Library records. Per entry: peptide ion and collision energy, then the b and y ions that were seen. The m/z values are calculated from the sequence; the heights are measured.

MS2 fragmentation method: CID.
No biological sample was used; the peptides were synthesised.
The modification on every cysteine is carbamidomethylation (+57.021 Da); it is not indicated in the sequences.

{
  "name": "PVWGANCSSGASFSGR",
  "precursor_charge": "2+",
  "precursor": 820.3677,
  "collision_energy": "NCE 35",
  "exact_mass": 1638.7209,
  "x": [232.140, 319.172, 383.208, 428.201, 440.229, 466.241, 508.217, 511.266, 553.273, 565.238, 600.757, 624.310, 625.309, 629.267, 681.331, 722.307, 768.363, 771.841, 785.340, 855.396, 872.372, 959.404, 1015.426, 1016.425, 1087.463, 1129.469, 1174.495, 1200.506, 1257.528, 1321.563, 1408.595, 1443.607, 1465.616, 1542.675],
  "h": [1, 5, 5, 1, 6, 8, 1, 7, 17, 1, 1, 4, 6, 1, 14, 100, 17, 4, 6, 21, 2, 3, 22, 6, 5, 30, 3, 11, 37, 3, 2, 14, 1, 1],
  "label": ["y2", "y3", "b3", "y9++", "b4", "y4", "y10++", "b5", "y5", "y11++", "y12++", "y6", "b6", "y13++", "y7", "y14++", "y8", "y15++", "b7", "y9", "b8", "b9", "y10", "b10", "b11", "y11", "b12", "y12", "y13", "b13", "b14", "y14", "b15", "y15"]
}

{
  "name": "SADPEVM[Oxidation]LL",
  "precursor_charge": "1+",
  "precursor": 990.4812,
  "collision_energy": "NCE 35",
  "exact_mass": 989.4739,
  "x": [371.156, 392.221, 491.290, 500.199, 599.267, 620.332, 717.385, 746.303, 832.412, 859.387, 903.449],
  "h": [1, 6, 4, 2, 30, 1, 56, 40, 14, 100, 1],
  "label": ["b4", "y3", "y4", "b5", "b6", "y5", "y6", "b7", "y7", "b8", "y8"]
}

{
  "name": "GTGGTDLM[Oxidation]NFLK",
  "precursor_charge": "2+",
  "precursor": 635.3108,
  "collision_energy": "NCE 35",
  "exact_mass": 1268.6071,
  "x": [216.098, 260.197, 273.119, 374.167, 391.217, 407.265, 448.731, 489.194, 499.255, 521.308, 527.766, 556.276, 602.278, 668.344, 749.313, 781.428, 863.356, 896.455, 997.502, 1010.425, 1054.524, 1111.545, 1123.509],
  "h": [2, 26, 8, 12, 1, 21, 1, 18, 5, 56, 14, 100, 22, 80, 9, 62, 6, 95, 30, 16, 19, 31, 28],
  "label": ["b3", "y2", "b4", "b5", "y6++", "y3", "y7++", "b6", "y8++", "y4", "y9++", "y10++", "b7", "y5", "b8", "y6", "b9", "y7", "y8", "b10", "y9", "y10", "b11"]
}

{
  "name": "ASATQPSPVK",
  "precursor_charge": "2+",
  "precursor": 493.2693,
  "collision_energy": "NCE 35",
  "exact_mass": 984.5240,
  "x": [147.113, 159.076, 230.114, 246.181, 264.163, 331.161, 343.234, 378.716, 430.266, 457.751, 459.220, 527.319, 556.273, 643.305, 655.377, 740.357, 756.425, 827.462, 839.426, 914.494],
  "h": [2, 3, 4, 1, 1, 12, 10, 5, 3, 7, 36, 100, 1, 5, 17, 1, 19, 16, 8, 1],
  "label": ["y1", "b2", "b3", "y2", "y5++", "b4", "y3", "y7++", "y4", "y9++", "b5", "y5", "b6", "b7", "y6", "b8", "y7", "y8", "b9", "y9"]
}

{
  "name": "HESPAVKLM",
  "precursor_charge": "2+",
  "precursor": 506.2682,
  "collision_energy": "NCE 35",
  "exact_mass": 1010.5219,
  "x": [150.058, 226.100, 263.142, 267.109, 281.175, 311.153, 354.141, 373.217, 375.201, 391.237, 431.743, 437.739, 451.194, 490.306, 522.231, 561.343, 621.299, 658.396, 745.428, 749.394, 862.478, 874.470],
  "h": [2, 1, 11, 16, 2, 1, 6, 1, 7, 11, 100, 1, 14, 7, 12, 7, 25, 7, 18, 27, 4, 3],
  "label": ["y1", "b4++", "y2", "b2", "y5++", "b6++", "b3", "y7++", "b7++", "y3", "b8++", "y8++", "b4", "y4", "b5", "y5", "b6", "y6", "y7", "b7", "b8", "y8"]
}

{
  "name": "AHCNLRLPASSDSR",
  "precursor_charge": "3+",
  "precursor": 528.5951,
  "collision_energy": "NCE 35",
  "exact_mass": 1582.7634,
  "x": [175.119, 185.071, 189.093, 209.103, 232.609, 242.092, 262.151, 276.125, 298.634, 360.170, 369.134, 376.685, 377.178, 416.712, 433.227, 464.210, 481.753, 483.177, 494.762, 517.272, 551.242, 551.304, 560.788, 596.261, 604.304, 608.326, 622.279, 661.817, 688.341, 705.333, 719.332, 752.362, 756.870, 832.416, 865.446, 962.499, 1033.536, 1120.568],
  "h": [1, 1, 1, 16, 1, 1, 47, 1, 1, 3, 3, 4, 2, 1, 7, 2, 2, 1, 3, 37, 5, 5, 2, 2, 1, 7, 2, 80, 100, 1, 7, 2, 1, 1, 4, 1, 1, 1],
  "label": ["y1", "b3++", "y3++", "b2", "y4++", "b4++", "y2", "y5++", "b5++", "y7++", "b3", "b6++", "y3", "y8++", "b7++", "y4", "b8++", "b4", "y9++", "b9++", "y5", "y10++", "b10++", "b5", "b11++", "y11++", "y6", "b12++", "y12++", "b13++", "y7", "b6", "y13++", "y8", "b7", "b8", "b9", "b10"]
}

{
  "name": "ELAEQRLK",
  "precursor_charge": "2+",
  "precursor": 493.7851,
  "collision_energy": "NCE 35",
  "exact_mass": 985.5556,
  "x": [147.113, 243.134, 260.197, 272.682, 314.171, 337.203, 364.190, 372.722, 416.298, 420.732, 429.264, 443.214, 544.357, 571.272, 673.399, 727.373, 744.436, 840.457, 857.520],
  "h": [7, 11, 7, 9, 8, 7, 8, 45, 22, 8, 66, 12, 61, 100, 38, 16, 60, 28, 7],
  "label": ["y1", "b2", "y2", "y4++", "b3", "y5++", "b6++", "y6++", "y3", "b7++", "y7++", "b4", "y4", "b5", "y5", "b6", "y6", "b7", "y7"]
}

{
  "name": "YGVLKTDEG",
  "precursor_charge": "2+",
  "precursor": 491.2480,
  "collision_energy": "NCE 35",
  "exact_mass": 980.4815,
  "x": [205.082, 221.092, 275.129, 281.173, 320.109, 320.160, 331.671, 331.697, 381.206, 389.211, 421.157, 433.245, 453.732, 549.251, 561.340, 662.336, 662.387, 761.404, 777.414, 818.425, 906.457],
  "h": [2, 37, 16, 1, 42, 42, 1, 1, 10, 3, 5, 16, 27, 41, 4, 100, 100, 32, 11, 22, 3],
  "label": ["y2", "b2", "y5++", "b5++", "y3", "b3", "y6++", "b6++", "y7++", "b7++", "y4", "b4", "b8++", "y5", "b5", "y6", "b6", "y7", "b7", "y8", "b8"]
}

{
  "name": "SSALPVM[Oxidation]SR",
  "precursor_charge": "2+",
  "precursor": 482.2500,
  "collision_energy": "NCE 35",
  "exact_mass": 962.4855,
  "x": [175.071, 175.119, 246.108, 262.151, 303.157, 359.193, 395.218, 409.186, 438.734, 456.245, 508.255, 555.314, 605.308, 702.349, 718.392, 789.381, 789.429],
  "h": [1, 1, 18, 1, 9, 43, 7, 1, 1, 1, 1, 1, 100, 1, 6, 4, 4],
  "label": ["b2", "y1", "b3", "y2", "y5++", "b4", "y7++", "y3", "y8++", "b5", "y4", "b6", "y5", "b7", "y6", "b8", "y7"]
}

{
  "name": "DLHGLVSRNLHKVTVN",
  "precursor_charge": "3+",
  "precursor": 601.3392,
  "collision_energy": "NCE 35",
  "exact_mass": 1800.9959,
  "x": [212.103, 229.118, 232.129, 268.645, 318.179, 333.177, 349.203, 366.177, 405.745, 423.199, 432.245, 439.746, 496.767, 536.283, 540.817, 553.309, 560.340, 584.333, 621.839, 633.867, 635.351, 685.886, 690.410, 697.399, 718.920, 722.383, 735.420, 785.944, 787.450, 810.483, 835.478, 843.992, 878.484, 924.526, 992.527, 1105.611, 1167.659, 1242.670, 1266.728],
  "h": [1, 3, 2, 1, 1, 1, 4, 19, 1, 4, 2, 4, 9, 11, 5, 12, 10, 22, 9, 14, 5, 14, 12, 9, 100, 6, 19, 11, 16, 2, 30, 2, 2, 2, 1, 3, 1, 1, 1],
  "label": ["b4++", "b2", "y2", "b5++", "b6++", "y3", "y6++", "b3", "y7++", "b4", "y4", "b8++", "b9++", "b5", "y9++", "b10++", "y5", "y10++", "b11++", "y11++", "b6", "b12++", "y12++", "y6", "y13++", "b7", "b13++", "b14++", "y14++", "y7", "b15++", "y15++", "b8", "y8", "b9", "b10", "y10", "b11", "y11"]
}

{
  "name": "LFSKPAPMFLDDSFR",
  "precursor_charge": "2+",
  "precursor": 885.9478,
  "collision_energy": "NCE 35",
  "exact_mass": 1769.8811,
  "x": [261.160, 322.187, 348.192, 371.218, 409.219, 450.217, 476.287, 510.273, 524.246, 564.263, 566.815, 573.340, 599.782, 624.328, 639.273, 644.377, 648.308, 712.356, 725.358, 741.429, 752.357, 755.872, 798.892, 829.406, 872.470, 899.426, 1019.538, 1030.466, 1127.519, 1132.622, 1198.556, 1247.649, 1295.609, 1362.676, 1423.704, 1449.708, 1510.736, 1596.777, 1657.804],
  "h": [1, 1, 3, 1, 9, 1, 2, 1, 10, 3, 1, 2, 1, 1, 3, 5, 4, 9, 1, 1, 3, 8, 1, 3, 2, 3, 1, 1, 21, 2, 5, 7, 100, 7, 1, 1, 1, 1, 1],
  "label": ["b2", "y2", "b3", "b7++", "y3", "y7++", "b4", "b9++", "y4", "y9++", "b10++", "b5", "y10++", "b11++", "y5", "b6", "y11++", "y12++", "b13++", "b7", "y6", "y13++", "b14++", "y14++", "b8", "y7", "b9", "y8", "y9", "b10", "y10", "b11", "y11", "b12", "y12", "b13", "y13", "b14", "y14"]
}

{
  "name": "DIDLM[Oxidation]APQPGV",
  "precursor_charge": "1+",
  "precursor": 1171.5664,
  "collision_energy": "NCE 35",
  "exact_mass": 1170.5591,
  "x": [344.145, 400.219, 457.229, 497.272, 568.309, 604.265, 675.302, 715.344, 772.355, 828.428, 900.413, 943.455, 997.466, 1054.487, 1056.539],
  "h": [1, 1, 1, 51, 24, 8, 52, 12, 3, 7, 100, 10, 4, 25, 25],
  "label": ["b3", "y4", "b4", "y5", "y6", "b5", "b6", "y7", "b7", "y8", "b8", "y9", "b9", "b10", "y10"]
}

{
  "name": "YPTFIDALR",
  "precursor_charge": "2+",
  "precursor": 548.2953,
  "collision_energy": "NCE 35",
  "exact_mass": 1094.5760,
  "x": [175.119, 261.123, 288.203, 294.179, 359.240, 362.171, 367.713, 418.237, 466.764, 474.267, 509.239, 587.351, 622.324, 734.420, 737.350, 808.388, 835.467, 921.472, 932.520],
  "h": [3, 30, 3, 1, 28, 14, 3, 8, 100, 38, 9, 86, 8, 60, 16, 1, 99, 2, 12],
  "label": ["y1", "b2", "y2", "y5++", "y3", "b3", "y6++", "y7++", "y8++", "y4", "b4", "y5", "b5", "y6", "b6", "b7", "y7", "b8", "y8"]
}

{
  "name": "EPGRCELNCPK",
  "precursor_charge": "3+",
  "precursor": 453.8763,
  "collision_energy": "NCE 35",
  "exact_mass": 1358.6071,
  "x": [147.113, 202.602, 227.103, 244.166, 259.623, 284.124, 300.632, 316.165, 365.153, 380.687, 404.196, 421.695, 440.225, 460.702, 478.716, 518.239, 538.752, 558.732, 567.263, 600.256, 607.258, 615.790, 631.323, 729.298, 760.366, 842.383, 920.396, 956.425],
  "h": [1, 1, 1, 5, 6, 1, 1, 16, 1, 4, 14, 4, 1, 32, 1, 100, 3, 5, 8, 1, 6, 23, 54, 1, 4, 1, 4, 1],
  "label": ["y1", "y3++", "b2", "y2", "y4++", "b3", "b5++", "y5++", "b6++", "y6++", "y3", "b7++", "b4", "y7++", "b8++", "y4", "y8++", "b9++", "y9++", "b5", "b10++", "y10++", "y5", "b6", "y6", "b7", "y7", "b8"]
}